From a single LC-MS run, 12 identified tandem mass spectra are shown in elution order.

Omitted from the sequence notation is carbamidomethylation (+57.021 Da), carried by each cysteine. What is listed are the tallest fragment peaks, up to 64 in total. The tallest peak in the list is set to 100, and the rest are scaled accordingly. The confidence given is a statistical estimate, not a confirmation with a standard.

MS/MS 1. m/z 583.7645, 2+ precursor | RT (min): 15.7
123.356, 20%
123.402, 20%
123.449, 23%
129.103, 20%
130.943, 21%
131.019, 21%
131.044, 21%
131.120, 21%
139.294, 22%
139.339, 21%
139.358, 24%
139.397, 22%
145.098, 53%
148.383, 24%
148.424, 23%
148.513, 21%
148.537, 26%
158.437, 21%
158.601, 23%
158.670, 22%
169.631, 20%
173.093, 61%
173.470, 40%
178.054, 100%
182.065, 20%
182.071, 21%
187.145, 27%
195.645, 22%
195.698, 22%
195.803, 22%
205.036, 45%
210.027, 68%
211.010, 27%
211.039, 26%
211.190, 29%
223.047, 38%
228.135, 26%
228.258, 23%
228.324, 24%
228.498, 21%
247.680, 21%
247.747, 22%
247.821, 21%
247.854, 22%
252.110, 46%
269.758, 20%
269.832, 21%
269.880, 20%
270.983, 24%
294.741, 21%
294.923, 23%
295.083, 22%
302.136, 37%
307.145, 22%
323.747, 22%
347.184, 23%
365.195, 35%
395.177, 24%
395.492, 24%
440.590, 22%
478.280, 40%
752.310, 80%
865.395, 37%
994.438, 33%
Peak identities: 307.145: y2, 752.310: y6, 865.395: y7, 994.438: y8, 173.093: b2, 302.136: b3, 129.103: y1-H2O, 145.098: a2
Call: TAEIGCVECK, probability 90%
Mods: only the fixed ones
Cleavages seen: 4 of 9
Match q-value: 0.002
Source protein: Tryptophan--tRNA ligase (trpS, Q1Q3U6)
Position in protein: 266-275
Residues the ladder does not order: T1-A2, G5-E8, C9-K10

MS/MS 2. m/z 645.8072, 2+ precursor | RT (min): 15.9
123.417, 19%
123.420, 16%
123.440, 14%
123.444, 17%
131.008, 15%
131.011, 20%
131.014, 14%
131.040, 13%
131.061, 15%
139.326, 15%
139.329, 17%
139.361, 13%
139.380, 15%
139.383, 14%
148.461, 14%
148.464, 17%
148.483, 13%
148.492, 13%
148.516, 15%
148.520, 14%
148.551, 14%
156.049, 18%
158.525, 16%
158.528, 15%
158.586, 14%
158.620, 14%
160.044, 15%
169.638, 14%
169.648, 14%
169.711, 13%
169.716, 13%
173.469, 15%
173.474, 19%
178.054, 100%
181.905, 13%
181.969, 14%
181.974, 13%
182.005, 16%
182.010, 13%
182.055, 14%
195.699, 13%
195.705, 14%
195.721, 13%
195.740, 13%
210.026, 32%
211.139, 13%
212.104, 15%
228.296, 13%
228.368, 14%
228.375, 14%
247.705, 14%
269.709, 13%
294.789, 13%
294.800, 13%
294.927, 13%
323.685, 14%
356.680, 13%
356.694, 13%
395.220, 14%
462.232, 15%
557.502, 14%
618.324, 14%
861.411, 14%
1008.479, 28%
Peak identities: 462.232: y5, 618.324: y7, 861.411: y9, 1008.479: y10, 212.104: b2
Call: NPAFNEGVSGNGK, probability 90%
Mods: none
Cleavages seen: 5 of 12
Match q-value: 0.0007
Residues the ladder does not order: N1-P2, N5-E6, G7-V8, S9-K13

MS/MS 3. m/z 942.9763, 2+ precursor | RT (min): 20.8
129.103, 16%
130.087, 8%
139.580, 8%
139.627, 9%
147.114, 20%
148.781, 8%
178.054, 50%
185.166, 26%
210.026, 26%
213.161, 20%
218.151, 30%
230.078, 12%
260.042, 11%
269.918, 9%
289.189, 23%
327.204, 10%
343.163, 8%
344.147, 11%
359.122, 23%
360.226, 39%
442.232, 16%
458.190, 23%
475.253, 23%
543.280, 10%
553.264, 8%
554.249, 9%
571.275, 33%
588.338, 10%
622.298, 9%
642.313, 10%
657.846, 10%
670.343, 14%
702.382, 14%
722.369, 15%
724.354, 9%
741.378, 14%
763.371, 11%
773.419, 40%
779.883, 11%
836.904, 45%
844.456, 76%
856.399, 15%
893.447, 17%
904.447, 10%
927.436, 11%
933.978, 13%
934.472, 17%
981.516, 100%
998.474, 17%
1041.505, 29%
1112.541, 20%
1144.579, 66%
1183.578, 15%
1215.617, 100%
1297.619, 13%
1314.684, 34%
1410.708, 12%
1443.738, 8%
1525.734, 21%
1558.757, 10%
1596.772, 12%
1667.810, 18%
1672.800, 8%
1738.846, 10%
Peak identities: 147.114: y1, 218.151: y2, 289.189: y3, 360.226: y4, 475.253: y5, 588.338: y6, 702.382: y7, 773.419: y8, 844.456: y9, 981.516: y10, 1144.579: y11, 1215.617: y12, 1314.684: y13, 657.846: y13++, 1443.738: y14, 722.369: y14++, 1558.757: y15, 779.883: y15++, 1672.800: y16, 836.904: y16++, 893.447: y17++, 213.161: b2, 327.204: b3, 442.232: b4, 571.275: b5, 670.343: b6, 741.378: b7, 904.447: b8, 1041.505: b9, 1112.541: b10, 1183.578: b11, 1297.619: b12, 1410.708: b13, 1525.734: b14, 763.371: b14++, 1596.772: b15, 1667.810: b16, 1738.846: b17, 129.103: y1-H2O, 130.087: y1-NH3, 553.264: b5-H2O, 554.249: b5-NH3, 724.354: b7-NH3, 185.166: a2, 543.280: a5, 933.978: precursor-H2O++, 934.472: precursor-NH3++, 230.078: internal ND, 343.163: internal LND, 344.147: internal DEV, 359.122: internal NDE, 458.190: internal NDEV
Call: VLNDEVAYHAANIDAAAK, probability 99%
Mods: none
Cleavages seen: 17 of 17
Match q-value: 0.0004
Source protein: Small soluble cyt c (naxL, Q1Q7P4)
Position in protein: 85-102
Residues the ladder does not order: none

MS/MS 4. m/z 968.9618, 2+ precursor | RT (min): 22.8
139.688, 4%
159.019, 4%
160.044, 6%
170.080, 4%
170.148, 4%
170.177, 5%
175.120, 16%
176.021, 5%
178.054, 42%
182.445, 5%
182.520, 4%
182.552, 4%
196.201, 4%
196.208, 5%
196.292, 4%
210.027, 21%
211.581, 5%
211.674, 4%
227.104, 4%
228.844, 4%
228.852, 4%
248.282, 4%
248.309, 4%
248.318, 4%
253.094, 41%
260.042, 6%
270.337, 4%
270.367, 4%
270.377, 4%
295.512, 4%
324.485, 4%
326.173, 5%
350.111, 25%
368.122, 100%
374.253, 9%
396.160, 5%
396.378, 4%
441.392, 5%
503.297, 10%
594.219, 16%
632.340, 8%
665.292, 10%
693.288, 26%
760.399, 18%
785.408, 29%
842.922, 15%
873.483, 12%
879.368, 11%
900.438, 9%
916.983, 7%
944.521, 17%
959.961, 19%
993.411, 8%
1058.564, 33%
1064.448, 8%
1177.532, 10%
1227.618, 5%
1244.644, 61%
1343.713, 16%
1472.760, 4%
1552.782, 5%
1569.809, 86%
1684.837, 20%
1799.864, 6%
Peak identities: 175.120: y1, 374.253: y3, 503.297: y4, 632.340: y5, 760.399: y6, 873.483: y7, 944.521: y8, 1058.564: y9, 1244.644: y10, 1343.713: y11, 1472.760: y12, 1569.809: y13, 785.408: y13++, 1684.837: y14, 842.922: y14++, 1799.864: y15, 900.438: y15++, 253.094: b2, 368.122: b3, 594.219: b5, 693.288: b6, 879.368: b7, 993.411: b8, 1064.448: b9, 1177.532: b10, 1227.618: y10-NH3, 1552.782: y13-NH3, 350.111: b3-H2O, 665.292: a6, 959.961: precursor-H2O++, 227.104: internal PE, 326.173: internal PEV
Call: HDDPEVWNAIQEEAKR, probability 99%
Mods: none
Cleavages seen: 14 of 15
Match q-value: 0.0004
Source protein: Serine hydroxymethyltransferase (glyA, A0A2C9CE24)
Position in protein: 6-21
Residues the ladder does not order: A14-K15

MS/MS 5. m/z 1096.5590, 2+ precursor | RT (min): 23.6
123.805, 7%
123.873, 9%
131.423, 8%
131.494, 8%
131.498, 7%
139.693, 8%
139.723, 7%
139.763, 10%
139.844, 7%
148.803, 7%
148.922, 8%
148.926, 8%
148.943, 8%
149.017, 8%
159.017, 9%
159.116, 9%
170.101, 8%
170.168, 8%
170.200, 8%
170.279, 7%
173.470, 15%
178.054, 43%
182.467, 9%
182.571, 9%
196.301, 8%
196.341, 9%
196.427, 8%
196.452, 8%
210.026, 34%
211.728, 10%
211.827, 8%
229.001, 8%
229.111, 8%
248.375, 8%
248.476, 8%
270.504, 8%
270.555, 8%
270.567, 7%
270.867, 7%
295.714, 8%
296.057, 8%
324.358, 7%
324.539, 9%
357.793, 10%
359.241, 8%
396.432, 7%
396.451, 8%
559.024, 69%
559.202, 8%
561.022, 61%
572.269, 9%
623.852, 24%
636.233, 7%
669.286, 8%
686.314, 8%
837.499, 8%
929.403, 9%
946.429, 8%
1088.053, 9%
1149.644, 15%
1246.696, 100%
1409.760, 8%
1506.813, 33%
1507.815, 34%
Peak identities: 359.241: y3, 837.499: y7, 1149.644: y10, 1246.696: y11, 623.852: y11++, 1409.760: y12, 1506.813: y13, 572.269: b5, 686.314: b6, 946.429: b8, 669.286: b6-NH3, 929.403: b8-NH3, 1088.053: precursor-NH3++, 1507.815: y13 13C
Call: LNTNENPYPPSQHVLEAIR, probability 90%
Mods: none
Cleavages seen: 7 of 18
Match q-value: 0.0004
Source protein: Histidinol-phosphate aminotransferase (hisC, A0A2C9CC12)
Position in protein: 28-46
Residues the ladder does not order: L1-E5, P10-Q12, H13-E16, A17-R19

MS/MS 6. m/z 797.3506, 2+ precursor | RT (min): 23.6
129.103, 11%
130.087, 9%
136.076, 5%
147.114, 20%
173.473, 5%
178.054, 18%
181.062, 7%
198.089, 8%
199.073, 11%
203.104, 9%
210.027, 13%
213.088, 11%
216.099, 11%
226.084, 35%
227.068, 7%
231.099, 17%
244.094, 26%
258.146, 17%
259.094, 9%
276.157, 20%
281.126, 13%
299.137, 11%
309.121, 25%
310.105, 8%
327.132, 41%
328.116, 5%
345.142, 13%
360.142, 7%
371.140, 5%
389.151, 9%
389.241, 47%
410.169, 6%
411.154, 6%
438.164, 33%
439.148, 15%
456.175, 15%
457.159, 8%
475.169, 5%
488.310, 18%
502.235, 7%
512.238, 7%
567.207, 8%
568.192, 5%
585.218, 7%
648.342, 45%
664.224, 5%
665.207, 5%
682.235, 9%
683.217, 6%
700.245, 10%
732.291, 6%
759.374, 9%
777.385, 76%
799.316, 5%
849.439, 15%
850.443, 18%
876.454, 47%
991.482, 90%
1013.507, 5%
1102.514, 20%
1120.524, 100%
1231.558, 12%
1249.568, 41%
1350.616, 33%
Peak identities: 147.114: y1, 276.157: y2, 389.241: y3, 488.310: y4, 648.342: y5, 777.385: y6, 876.454: y7, 991.482: y8, 1120.524: y9, 1249.568: y10, 1350.616: y11, 244.094: b2, 345.142: b3, 129.103: y1-H2O, 130.087: y1-NH3, 258.146: y2-H2O, 759.374: y6-H2O, 1102.514: y9-H2O, 1231.558: y10-H2O, 226.084: b2-H2O, 227.068: b2-NH3, 327.132: b3-H2O, 328.116: b3-NH3, 456.175: b4-H2O, 457.159: b4-NH3, 585.218: b5-H2O, 700.245: b6-H2O, 799.316: b7-H2O, 216.099: a2, 203.104: internal TE-CO, 213.088: internal TE-H2O, 231.099: internal TE, 259.094: internal EE, 360.142: internal TEE, 371.140: internal VEC-H2O, 389.151: internal VEC, 475.169: internal TEED, 502.235: internal ECVL
Call: ENTEEDVECVLEK, probability 99%
Mods: only the fixed ones
Cleavages seen: 11 of 12
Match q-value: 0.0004
Residues the ladder does not order: E1-N2

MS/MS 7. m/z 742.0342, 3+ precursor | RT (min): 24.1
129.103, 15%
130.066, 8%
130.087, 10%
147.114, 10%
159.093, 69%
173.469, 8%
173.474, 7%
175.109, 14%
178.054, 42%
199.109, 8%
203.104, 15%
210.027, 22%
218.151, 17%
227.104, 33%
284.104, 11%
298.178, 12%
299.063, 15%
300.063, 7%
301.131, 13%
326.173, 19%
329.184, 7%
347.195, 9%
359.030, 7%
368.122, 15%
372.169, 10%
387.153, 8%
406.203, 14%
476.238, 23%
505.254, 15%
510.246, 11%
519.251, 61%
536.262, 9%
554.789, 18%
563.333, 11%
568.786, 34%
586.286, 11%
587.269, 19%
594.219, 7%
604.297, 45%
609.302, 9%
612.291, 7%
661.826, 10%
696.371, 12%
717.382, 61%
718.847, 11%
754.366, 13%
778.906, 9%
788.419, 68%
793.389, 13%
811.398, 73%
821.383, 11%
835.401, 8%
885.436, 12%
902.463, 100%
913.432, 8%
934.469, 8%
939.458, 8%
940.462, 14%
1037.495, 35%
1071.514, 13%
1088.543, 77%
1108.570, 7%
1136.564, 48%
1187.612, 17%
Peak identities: 147.114: y1, 218.151: y2, 347.195: y3, 476.238: y4, 604.297: y5, 717.382: y6, 788.419: y7, 902.463: y8, 1088.543: y9, 1187.612: y10, 203.104: b2, 696.371: b6, 811.398: b7, 406.203: b7++, 1037.495: b9, 519.251: b9++, 1136.564: b10, 568.786: b10++, 661.826: b11++, 718.847: b12++, 754.366: b13++, 939.458: b16++, 129.103: y1-H2O, 130.087: y1-NH3, 329.184: y3-H2O, 586.286: y5-H2O, 587.269: y5-NH3, 885.436: y8-NH3, 1071.514: y9-NH3, 536.262: y9-NH3++, 298.178: b3-H2O, 563.333: b5-H2O, 793.389: b7-H2O, 510.246: b9-H2O++, 175.109: a2, 1108.570: a10, 199.109: internal PE-CO, 227.104: internal PE, 301.131: internal WN, 326.173: internal PEV, 368.122: internal HDD, 372.169: internal WNA, 387.153: internal QEE, 159.093: immonium W
Call: TTLKHDDPEVWNAIQEEAK, probability 99%
Mods: none
Cleavages seen: 13 of 18
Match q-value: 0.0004
Source protein: Serine hydroxymethyltransferase (glyA, A0A2C9CE24)
Position in protein: 2-20
Residues the ladder does not order: L3-D6, P8-E9

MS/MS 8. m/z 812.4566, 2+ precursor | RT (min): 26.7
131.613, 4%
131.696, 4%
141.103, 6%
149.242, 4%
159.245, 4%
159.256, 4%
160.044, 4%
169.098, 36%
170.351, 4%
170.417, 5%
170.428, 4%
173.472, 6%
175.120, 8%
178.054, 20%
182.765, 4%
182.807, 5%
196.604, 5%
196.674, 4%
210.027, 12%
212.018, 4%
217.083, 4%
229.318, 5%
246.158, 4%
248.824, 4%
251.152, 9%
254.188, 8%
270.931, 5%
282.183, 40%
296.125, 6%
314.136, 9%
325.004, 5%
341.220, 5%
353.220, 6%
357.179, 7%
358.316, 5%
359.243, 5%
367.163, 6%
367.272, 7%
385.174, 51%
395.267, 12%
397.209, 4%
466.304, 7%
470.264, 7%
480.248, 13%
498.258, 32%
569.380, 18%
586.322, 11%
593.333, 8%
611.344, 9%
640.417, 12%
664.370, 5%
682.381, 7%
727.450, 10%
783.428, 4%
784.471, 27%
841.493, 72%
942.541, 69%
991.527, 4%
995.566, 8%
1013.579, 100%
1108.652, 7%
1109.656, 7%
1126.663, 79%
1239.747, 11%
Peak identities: 175.120: y1, 246.158: y2, 359.243: y3, 569.380: y5, 640.417: y6, 727.450: y7, 784.471: y8, 841.493: y9, 942.541: y10, 1013.579: y11, 1126.663: y12, 1239.747: y13, 217.083: b2, 314.136: b3, 385.174: b4, 498.258: b5, 611.344: b6, 682.381: b7, 783.428: b8, 995.566: y11-H2O, 1108.652: y12-H2O, 296.125: b3-H2O, 367.163: b4-H2O, 480.248: b5-H2O, 593.333: b6-H2O, 664.370: b7-H2O, 357.179: a4, 470.264: a5, 141.103: internal PA-CO, 169.098: internal PA, 282.183: internal PAI, 395.267: internal PAII, 466.304: internal PAIIA, 1109.656: y12-H2O 13C
Call: DTPAIIATGGSAPILAR, probability 99%
Mods: none
Cleavages seen: 14 of 16
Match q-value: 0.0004
Source protein: Type III pantothenate kinase (coaX, Q1Q061)
Position in protein: 210-226
Residues the ladder does not order: D1-T2, P13-I14

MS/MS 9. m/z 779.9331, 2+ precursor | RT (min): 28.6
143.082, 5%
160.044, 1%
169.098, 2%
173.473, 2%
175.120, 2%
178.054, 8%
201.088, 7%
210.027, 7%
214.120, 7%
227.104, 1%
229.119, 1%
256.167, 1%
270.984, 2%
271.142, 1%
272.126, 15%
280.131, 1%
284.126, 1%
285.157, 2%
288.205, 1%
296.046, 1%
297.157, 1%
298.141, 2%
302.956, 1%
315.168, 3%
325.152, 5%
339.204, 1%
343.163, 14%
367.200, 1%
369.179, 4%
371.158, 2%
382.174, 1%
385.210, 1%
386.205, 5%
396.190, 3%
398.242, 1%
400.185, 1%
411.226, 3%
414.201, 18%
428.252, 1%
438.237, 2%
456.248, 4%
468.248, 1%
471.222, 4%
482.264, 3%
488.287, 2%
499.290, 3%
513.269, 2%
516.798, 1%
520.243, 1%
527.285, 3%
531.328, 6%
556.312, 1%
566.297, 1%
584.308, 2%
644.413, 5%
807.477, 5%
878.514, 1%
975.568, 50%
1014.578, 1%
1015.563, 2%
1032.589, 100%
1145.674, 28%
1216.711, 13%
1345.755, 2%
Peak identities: 175.120: y1, 288.205: y2, 531.328: y5, 644.413: y6, 807.477: y7, 878.514: y8, 975.568: y9, 488.287: y9++, 1032.589: y10, 516.798: y10++, 1145.674: y11, 1216.711: y12, 1345.755: y13, 143.082: b2, 214.120: b3, 343.163: b4, 414.201: b5, 527.285: b6, 584.308: b7, 1014.578: y10-H2O, 1015.563: y10-NH3, 325.152: b4-H2O, 396.190: b5-H2O, 566.297: b7-H2O, 315.168: a4, 386.205: a5, 499.290: a6, 556.312: a7, 169.098: internal PA, 201.088: internal AE, 272.126: internal AAE, 339.204: internal AIGP, 385.210: internal AEAI
Call: AAAEAIGPAYLGSVLR, probability 99%
Mods: none
Cleavages seen: 12 of 15
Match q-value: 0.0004
Source protein: DUF3326 domain-containing protein (KsCSTR_15680, Q1Q1N7)
Position in protein: 231-246
Residues the ladder does not order: G12-V14

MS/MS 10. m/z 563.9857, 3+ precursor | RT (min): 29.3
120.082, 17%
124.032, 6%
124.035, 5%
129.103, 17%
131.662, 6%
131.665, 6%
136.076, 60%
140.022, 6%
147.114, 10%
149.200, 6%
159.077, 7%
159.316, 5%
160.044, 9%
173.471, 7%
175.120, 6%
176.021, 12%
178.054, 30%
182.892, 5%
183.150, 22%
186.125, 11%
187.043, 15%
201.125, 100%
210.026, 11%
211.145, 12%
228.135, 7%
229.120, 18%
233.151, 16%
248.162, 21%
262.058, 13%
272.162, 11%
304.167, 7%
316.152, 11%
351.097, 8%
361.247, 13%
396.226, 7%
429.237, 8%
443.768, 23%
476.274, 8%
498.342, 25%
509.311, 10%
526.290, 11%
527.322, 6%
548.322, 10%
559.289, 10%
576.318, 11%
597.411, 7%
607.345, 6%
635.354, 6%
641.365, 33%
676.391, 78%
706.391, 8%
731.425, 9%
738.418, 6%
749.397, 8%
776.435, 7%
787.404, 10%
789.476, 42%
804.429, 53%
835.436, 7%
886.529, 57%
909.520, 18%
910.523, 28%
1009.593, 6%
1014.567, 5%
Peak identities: 147.114: y1, 248.162: y2, 361.247: y3, 476.274: y4, 676.391: y6, 789.476: y7, 886.529: y8, 443.768: y8++, 731.425: y13++, 229.120: b2, 527.322: b5, 641.365: b6, 804.429: b7, 1014.567: b9, 129.103: y1-H2O, 396.226: b4-H2O, 509.311: b5-H2O, 787.404: b7-NH3, 201.125: a2, 776.435: a7, 183.150: internal PL-CO, 186.125: internal GK, 211.145: internal PL, 228.135: internal LN, 316.152: internal LSD, 429.237: internal LLSD, 526.290: internal PLLSD, 136.076: immonium Y
Call: DLGKLNYPLLSDITK, probability 99%
Mods: none
Cleavages seen: 10 of 14
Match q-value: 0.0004
Residues the ladder does not order: D1-L2, G3-L5, L10-S11

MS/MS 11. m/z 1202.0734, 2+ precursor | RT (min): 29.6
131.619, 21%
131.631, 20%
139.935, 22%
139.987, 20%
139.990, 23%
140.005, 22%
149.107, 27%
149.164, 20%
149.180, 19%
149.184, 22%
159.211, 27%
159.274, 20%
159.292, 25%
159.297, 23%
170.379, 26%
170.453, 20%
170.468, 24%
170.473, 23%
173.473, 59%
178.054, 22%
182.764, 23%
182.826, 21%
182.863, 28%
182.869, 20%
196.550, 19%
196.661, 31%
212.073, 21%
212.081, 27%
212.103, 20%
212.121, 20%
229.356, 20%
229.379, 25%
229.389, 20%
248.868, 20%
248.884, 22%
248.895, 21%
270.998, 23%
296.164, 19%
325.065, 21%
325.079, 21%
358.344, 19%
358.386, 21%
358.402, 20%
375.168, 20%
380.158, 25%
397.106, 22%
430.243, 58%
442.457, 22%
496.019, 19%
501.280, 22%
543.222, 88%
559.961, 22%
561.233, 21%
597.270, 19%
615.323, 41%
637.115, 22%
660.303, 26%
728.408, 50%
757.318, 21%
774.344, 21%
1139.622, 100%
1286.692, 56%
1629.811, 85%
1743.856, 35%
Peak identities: 430.243: y4, 501.280: y5, 615.323: y6, 728.408: y7, 1139.622: y11, 1286.692: y12, 1629.811: y15, 1743.856: y16, 561.233: b5, 660.303: b6, 774.344: b7, 380.158: b4-H2O, 543.222: b5-H2O, 757.318: b7-NH3, 375.168: internal PNY
Call: EGPNYVNPMDFPNTVINAPASR, probability 90%
Mods: none
Cleavages seen: 9 of 21
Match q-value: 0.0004
Source protein: 3-oxoacyl-(Acyl-carrier-protein) synthase, KASII (KsCSTR_20960, A0A6G7GPN6)
Position in protein: 125-146
Residues the ladder does not order: E1-Y5, P8-D10, P12-V15, P19-R22

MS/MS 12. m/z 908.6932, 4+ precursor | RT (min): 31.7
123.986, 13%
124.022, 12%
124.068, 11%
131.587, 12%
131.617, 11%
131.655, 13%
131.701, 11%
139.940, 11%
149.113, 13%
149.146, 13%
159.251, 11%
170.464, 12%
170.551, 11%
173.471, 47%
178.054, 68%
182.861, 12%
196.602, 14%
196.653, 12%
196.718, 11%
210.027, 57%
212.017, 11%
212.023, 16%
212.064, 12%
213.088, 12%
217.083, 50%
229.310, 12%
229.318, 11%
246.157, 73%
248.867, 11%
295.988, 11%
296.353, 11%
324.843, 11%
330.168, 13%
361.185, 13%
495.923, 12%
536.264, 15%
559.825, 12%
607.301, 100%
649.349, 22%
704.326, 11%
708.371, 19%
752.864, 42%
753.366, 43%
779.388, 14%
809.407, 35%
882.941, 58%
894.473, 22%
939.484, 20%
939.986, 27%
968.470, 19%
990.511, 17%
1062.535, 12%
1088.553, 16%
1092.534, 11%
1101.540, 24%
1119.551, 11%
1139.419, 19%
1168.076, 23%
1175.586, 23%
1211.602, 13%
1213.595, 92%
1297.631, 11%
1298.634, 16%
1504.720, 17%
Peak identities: 246.157: y2, 361.185: y3, 708.371: y6, 894.473: y8, 1088.553: y10, 1175.586: y11, 1504.720: y14, 752.864: y14++, 809.407: y15++, 882.941: y16++, 939.484: y17++, 1119.551: y21++, 1168.076: y22++, 1211.602: y23++, 1101.540: y31+++, 217.083: b2, 330.168: b3, 1297.631: b12, 536.264: y10-NH3++, 649.349: internal PGPFHI, 753.366: y14++ 13C, 939.986: y17++ 13C, 1298.634: b12 13C
Call: TDLPGPFHITMSPDGSTLFISNQSGHSVTFVDAR, probability 90%
Mods: none
Cleavages seen: 15 of 33
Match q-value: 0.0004
Residues the ladder does not order: T1-D2, P4-M11, D14-T17, S21-Q23, G25-H26, S27-V28, T29-V31, A33-R34

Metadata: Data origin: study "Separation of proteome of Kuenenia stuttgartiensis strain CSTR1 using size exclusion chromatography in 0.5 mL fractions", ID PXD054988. Source species: Candidatus Kuenenia stuttgartensis. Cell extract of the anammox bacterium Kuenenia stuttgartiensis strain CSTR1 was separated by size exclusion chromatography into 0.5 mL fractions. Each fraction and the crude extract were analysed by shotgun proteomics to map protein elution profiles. Sample details: run type: fraction series; strain: CSTR1; material: cell extract; extract: size exclusion fraction F18 (0.5 mL); fraction: F18. Digestion: trypsin. MS2 spectra: HCD, acquired on Orbitrap Fusion.